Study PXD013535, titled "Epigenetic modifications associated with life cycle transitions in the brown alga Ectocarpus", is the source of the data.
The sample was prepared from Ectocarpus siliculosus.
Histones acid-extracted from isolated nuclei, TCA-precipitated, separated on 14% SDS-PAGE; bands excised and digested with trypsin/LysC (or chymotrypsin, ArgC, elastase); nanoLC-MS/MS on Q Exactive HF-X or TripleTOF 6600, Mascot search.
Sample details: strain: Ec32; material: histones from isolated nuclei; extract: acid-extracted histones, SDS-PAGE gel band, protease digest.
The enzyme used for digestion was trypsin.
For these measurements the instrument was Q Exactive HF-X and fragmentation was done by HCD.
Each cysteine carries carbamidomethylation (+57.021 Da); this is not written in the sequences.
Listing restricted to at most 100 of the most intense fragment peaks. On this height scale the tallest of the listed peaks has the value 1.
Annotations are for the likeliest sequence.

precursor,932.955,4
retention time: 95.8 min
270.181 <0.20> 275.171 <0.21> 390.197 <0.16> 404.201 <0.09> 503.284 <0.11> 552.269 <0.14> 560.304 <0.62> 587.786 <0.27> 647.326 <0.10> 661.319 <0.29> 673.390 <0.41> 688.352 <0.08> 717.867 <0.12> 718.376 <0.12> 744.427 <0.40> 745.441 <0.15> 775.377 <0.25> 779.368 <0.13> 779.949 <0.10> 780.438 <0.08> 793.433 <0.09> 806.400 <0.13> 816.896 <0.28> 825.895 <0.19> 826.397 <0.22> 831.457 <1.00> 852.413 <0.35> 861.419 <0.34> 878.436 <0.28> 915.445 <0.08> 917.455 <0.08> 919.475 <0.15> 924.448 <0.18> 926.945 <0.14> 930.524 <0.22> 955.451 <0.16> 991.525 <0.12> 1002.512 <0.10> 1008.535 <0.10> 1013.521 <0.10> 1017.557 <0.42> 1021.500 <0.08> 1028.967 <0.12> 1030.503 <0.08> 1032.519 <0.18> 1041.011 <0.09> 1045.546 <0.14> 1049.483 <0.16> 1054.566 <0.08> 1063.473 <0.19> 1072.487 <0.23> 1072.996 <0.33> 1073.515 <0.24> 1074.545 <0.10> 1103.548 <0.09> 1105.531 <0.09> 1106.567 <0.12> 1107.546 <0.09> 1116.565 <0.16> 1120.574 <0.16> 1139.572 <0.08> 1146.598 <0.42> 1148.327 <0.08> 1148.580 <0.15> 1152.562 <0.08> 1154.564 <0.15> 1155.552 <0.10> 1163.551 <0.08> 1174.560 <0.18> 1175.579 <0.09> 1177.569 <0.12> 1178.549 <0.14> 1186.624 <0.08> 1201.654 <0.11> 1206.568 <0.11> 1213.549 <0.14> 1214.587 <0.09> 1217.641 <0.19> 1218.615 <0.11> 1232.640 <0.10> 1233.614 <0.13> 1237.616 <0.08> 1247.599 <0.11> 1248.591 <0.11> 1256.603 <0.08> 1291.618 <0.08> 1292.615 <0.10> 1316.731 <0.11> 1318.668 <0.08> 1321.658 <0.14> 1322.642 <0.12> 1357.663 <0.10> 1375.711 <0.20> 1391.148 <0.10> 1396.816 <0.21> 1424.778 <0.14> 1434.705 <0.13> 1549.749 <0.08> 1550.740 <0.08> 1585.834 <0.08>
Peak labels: 275.17 [y3]; 390.20 [y4]; 503.28 [y5]; 552.27 [b10(2+)]; 560.30 [y6]; 587.79 [b11(2+)]; 661.32 [b12(2+)]; 673.39 [y7]; 688.35 [y15(2+)]; 717.87 [b13(2+)]; 744.43 [y8]; 775.38 [b14(2+)]; 793.43 [y17(2+)]; 816.90 [b15-H2O(2+)]; 825.90 [b15(2+)]; 826.40 [b15(2+) isotope]; 831.46 [y9]; 852.41 [b16-H2O(2+)]; 861.42 [b16(2+)]; 917.46 [b8]; 926.95 [b17(2+)]; 930.52 [y10]; 955.45 [b18(2+)]; 1017.56 [y11]; 1021.50 [y31(3+)]; 1028.97 [b19(2+)]; 1063.47 [b20-H2O(2+)]; 1072.49 [b20(2+)]; 1073.00 [b20(2+) isotope]; 1103.55 [b10]; 1105.53 [y33(3+)]; 1146.60 [y12]; 1174.56 [b11]; 1177.57 [b22(2+)]; 1217.64 [y13]; 1247.60 [b24-H2O(2+)]; 1256.60 [b24(2+)]; 1318.67 [y14]; 1321.66 [b12]; 1375.71 [y15]; 1391.15 [b27-H2O(2+)]; 1434.71 [b13]; 1549.75 [b14]; 1550.74 [b14 isotope]; 1585.83 [y17]
Candidate: LGLMDHLHDAAFLDTAMGM[+15.9949]SPLGTAESVSALGLDGAK, probability 98%
Elemental formula: C160H258N42O54S3
Calculated monoisotopic mass: 3727.7896 Da
Intensity explained: 59%
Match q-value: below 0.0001
From protein: Mitochondrial Processing Peptidase beta subunit (MPP, D8LCM5)
Taxon: Ectocarpus siliculosus
Observed mass: 3727.791 Da
Order not fixed by the main ion series: L1-M4, D5-H6, L7-H8, D9-A10, P21-L22, G35-K37